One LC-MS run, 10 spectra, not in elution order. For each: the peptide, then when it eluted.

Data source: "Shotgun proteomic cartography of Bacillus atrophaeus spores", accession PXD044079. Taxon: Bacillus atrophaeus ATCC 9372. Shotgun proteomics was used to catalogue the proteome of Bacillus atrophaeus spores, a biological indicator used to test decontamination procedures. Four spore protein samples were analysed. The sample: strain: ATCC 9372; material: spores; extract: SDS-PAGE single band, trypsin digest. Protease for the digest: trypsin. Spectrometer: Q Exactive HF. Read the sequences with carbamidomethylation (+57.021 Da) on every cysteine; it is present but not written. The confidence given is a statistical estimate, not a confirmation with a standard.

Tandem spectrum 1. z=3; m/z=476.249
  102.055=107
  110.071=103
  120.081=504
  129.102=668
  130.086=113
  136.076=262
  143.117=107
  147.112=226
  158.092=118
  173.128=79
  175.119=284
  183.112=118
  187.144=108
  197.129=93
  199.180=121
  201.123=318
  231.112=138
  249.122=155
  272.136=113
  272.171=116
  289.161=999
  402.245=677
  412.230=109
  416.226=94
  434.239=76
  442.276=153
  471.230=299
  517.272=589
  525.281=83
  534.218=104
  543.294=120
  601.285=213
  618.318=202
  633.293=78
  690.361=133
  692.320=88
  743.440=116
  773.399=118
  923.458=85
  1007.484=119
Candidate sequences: {"EFVKGFTTDIGGR": "confident, 99%"}
Fragment annotation: 102.055 is a1, 120.081 is F immonium, 158.092 is y1-NH3, 175.119 is y1, 249.122 is a2, 272.136 is y3-NH3, 289.161 is y3, 402.245 is y4, 434.239 is internal-KGFT, 517.272 is y5, 543.294 is b5-H2O, 618.318 is y6, 690.361 is b6-H2O, 923.458 is y9, 1007.484 is b9-H2O
Recorded at 72.7 min

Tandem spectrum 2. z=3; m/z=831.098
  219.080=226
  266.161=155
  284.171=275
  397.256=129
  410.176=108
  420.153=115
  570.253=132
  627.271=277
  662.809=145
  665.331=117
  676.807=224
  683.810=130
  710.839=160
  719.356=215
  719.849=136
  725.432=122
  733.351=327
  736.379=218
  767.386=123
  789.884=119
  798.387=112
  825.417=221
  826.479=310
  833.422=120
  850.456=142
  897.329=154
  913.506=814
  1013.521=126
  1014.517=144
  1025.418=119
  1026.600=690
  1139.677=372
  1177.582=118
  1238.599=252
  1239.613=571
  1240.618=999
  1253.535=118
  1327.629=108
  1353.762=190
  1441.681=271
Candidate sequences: {"NTGHNEEDKLDVLLSTQTVIHK": "confident, 99%"}
Fragment annotation: 266.161 is y2-H2O, 284.171 is y2, 397.256 is y3, 410.176 is b4, 627.271 is b11++, 676.807 is b12++, 725.432 is y6, 733.351 is b13++, 789.884 is b14++, 825.417 is precursor-NH3+++, 826.479 is y7, 833.422 is b15++, 897.329 is b8, 913.506 is y8, 1025.418 is b9, 1026.600 is y9, 1139.677 is y10, 1253.535 is b11, 1353.762 is y12
Recorded at 79.2 min

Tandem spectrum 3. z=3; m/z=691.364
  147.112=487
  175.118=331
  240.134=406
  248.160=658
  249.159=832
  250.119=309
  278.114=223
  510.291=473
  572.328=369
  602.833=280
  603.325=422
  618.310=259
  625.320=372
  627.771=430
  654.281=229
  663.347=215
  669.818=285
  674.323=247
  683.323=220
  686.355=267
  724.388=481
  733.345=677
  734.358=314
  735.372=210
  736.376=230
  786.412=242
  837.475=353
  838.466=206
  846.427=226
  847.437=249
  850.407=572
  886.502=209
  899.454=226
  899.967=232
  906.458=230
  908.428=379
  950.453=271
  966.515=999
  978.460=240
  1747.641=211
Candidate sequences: {"KAFAM[+15.9949]AVDQKEIVDYVTK": "confident, 99%"}
Fragment annotation: 147.112 is y1, 248.160 is y2, 510.291 is y4, 602.833 is y10-H2O++, 603.325 is y10-NH3++, 618.310 is b11++, 625.320 is y5, 724.388 is y6, 735.372 is b7, 786.412 is b8-CH4SO, 837.475 is y7, 850.407 is b8, 966.515 is y8, 978.460 is b9
Recorded at 76.4 min

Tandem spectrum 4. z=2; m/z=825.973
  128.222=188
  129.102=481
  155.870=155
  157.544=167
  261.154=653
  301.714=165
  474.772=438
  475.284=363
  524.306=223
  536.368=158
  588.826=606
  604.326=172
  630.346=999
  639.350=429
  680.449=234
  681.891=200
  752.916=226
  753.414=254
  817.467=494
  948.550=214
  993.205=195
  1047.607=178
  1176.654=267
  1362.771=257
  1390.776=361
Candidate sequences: {"TIRIPVHMVETINK": "confident, 99%"}
Fragment annotation: 129.102 is y1-H2O, 261.154 is y2, 474.772 is b8++, 475.284 is y4, 524.306 is b9++, 588.826 is b10++, 604.326 is y5, 630.346 is b11-H2O++, 639.350 is b11++, 680.449 is b6, 752.916 is b13++, 753.414 is b13++ M+1, 1047.607 is b9, 1176.654 is b10, 1390.776 is b12
Recorded at 68.9 min

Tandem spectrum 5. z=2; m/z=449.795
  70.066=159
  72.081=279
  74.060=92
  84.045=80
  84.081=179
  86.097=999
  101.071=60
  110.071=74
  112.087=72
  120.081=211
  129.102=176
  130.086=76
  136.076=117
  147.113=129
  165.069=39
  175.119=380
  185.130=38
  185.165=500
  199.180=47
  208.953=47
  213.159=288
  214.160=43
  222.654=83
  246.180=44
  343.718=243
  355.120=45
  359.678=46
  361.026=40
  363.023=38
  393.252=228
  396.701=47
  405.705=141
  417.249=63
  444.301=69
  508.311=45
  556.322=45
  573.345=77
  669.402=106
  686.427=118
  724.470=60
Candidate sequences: {"IVIEIRR": "confident, 99%"}
Fragment annotation: 72.081 is V immonium, 84.045 is E-H2O immonium, 86.097 is L/I immonium, 112.087 is R-NH3 immonium, 175.119 is y1, 185.165 is a2, 213.159 is b2, 214.160 is b2 M+1, 343.718 is y5++, 393.252 is y6++, 444.301 is y3, 556.322 is y4-NH3, 573.345 is y4, 669.402 is y5-NH3, 686.427 is y5, 724.470 is b6
Recorded at 47.5 min

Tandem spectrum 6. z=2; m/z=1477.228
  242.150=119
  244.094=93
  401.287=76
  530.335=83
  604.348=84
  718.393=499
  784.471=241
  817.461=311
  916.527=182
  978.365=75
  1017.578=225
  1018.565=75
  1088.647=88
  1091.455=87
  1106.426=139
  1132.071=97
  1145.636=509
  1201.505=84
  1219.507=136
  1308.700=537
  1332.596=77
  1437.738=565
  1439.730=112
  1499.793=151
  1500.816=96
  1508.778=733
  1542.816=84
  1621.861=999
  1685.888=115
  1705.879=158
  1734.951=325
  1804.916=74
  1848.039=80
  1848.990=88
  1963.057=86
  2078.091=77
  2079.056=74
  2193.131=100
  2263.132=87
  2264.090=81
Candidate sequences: {"LQDQFEDDDLILAEYGATVVGMEILR": "confident, 99%"}
Fragment annotation: 242.150 is b2, 244.094 is internal-QD, 401.287 is y3, 530.335 is y4, 718.393 is y6, 817.461 is y7, 916.527 is y8, 1017.578 is y9, 1106.426 is b9, 1145.636 is y11, 1201.505 is b10-H2O, 1219.507 is b10, 1308.700 is y12, 1332.596 is b11, 1437.738 is y13, 1508.778 is y14, 1621.861 is y15, 1734.951 is y16, 1848.039 is y17, 1963.057 is y18, 2078.091 is y19, 2193.131 is y20
Recorded at 122.8 min

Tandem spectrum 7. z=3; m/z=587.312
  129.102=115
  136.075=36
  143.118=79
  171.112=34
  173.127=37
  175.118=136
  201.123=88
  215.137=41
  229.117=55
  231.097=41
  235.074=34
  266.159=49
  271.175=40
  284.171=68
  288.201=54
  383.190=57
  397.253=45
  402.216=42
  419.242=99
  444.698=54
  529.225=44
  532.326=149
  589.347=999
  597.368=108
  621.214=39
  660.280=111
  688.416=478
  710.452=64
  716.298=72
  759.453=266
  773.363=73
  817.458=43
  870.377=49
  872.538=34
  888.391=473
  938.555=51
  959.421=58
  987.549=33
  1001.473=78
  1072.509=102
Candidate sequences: {"ATKEDDIDLAVGIMLR": "confident, 99%"}
Fragment annotation: 143.118 is internal-AV-CO, 171.112 is internal-AV, 175.118 is y1, 201.123 is internal-DI-CO, 229.117 is internal-DI, 271.175 is y2-NH3, 288.201 is y2, 402.216 is y3-NH3, 419.242 is y3, 444.698 is b8++, 532.326 is y4, 589.347 is y5, 660.280 is b6, 688.416 is y6, 759.453 is y7, 773.363 is b7, 870.377 is b8-H2O, 872.538 is y8, 888.391 is b8, 1001.473 is b9, 1072.509 is b10
Recorded at 109.1 min

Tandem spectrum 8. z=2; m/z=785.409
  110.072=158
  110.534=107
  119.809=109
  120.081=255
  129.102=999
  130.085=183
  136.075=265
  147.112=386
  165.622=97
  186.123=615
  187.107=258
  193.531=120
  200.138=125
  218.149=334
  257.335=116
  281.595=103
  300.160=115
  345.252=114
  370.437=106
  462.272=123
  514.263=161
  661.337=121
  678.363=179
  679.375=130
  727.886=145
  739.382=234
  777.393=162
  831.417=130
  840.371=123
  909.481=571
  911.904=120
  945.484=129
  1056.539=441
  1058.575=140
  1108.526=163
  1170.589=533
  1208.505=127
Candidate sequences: {"DVGKNFGINYMLAK": "confident, 99%"}
Fragment annotation: 120.081 is F immonium, 129.102 is y1-H2O, 130.085 is y1-NH3, 136.075 is Y immonium, 147.112 is y1, 186.123 is internal-GK, 187.107 is a2, 200.138 is y2-H2O, 218.149 is y2, 462.272 is y4, 514.263 is b5, 661.337 is b6, 678.363 is y12++, 727.886 is y13++, 739.382 is y6, 831.417 is b8, 909.481 is y8, 945.484 is b9, 1056.539 is y9, 1108.526 is b10, 1170.589 is y10
Recorded at 92.2 min

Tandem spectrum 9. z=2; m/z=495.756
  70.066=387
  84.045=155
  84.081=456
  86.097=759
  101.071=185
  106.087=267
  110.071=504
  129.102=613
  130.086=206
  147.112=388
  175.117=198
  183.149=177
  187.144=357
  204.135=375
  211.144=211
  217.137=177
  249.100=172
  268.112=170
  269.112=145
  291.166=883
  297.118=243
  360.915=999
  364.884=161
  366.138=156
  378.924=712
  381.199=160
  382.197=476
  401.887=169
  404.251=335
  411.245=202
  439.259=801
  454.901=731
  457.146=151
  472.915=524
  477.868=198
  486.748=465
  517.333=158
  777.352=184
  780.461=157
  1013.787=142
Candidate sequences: {"QGQCIISGK": "confident, 99%"}
Fragment annotation: 84.045 is Q-NH3 immonium, 84.081 is K-NH3 immonium, 86.097 is L/I immonium, 101.071 is a1, 129.102 is y1-H2O, 130.086 is y1-NH3, 147.112 is y1, 204.135 is y2, 291.166 is y3, 297.118 is b3-NH3, 404.251 is y4, 457.146 is b4-NH3, 486.748 is precursor-H2O++, 517.333 is y5
Recorded at 30.4 min

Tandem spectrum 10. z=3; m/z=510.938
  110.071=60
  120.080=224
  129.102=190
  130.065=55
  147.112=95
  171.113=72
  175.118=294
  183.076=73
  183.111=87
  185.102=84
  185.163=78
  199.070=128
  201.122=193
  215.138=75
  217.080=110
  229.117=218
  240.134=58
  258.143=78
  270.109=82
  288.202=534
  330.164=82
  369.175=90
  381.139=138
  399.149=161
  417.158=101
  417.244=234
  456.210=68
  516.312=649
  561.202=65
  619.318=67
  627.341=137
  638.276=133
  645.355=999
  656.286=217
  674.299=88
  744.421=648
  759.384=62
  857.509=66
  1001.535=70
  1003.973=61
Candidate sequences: {"EASEIGSIVEVEIR": "confident, 99%"}
Fragment annotation: 171.113 is internal-IG, 175.118 is y1, 183.076 is b2-H2O, 183.111 is internal-SI-H2O, 199.070 is internal-SE-H2O, 201.122 is internal-SI, 217.080 is internal-SE, 229.117 is internal-VE, 240.134 is internal-IGS-H2O, 258.143 is internal-IGS, 270.109 is b3-H2O, 288.202 is y2, 330.164 is internal-SEI, 399.149 is b4-H2O, 417.158 is b4, 417.244 is y3, 516.312 is y4, 627.341 is y5-H2O, 645.355 is y5, 656.286 is b7-H2O, 674.299 is b7, 744.421 is y6, 857.509 is y7
Recorded at 105.1 min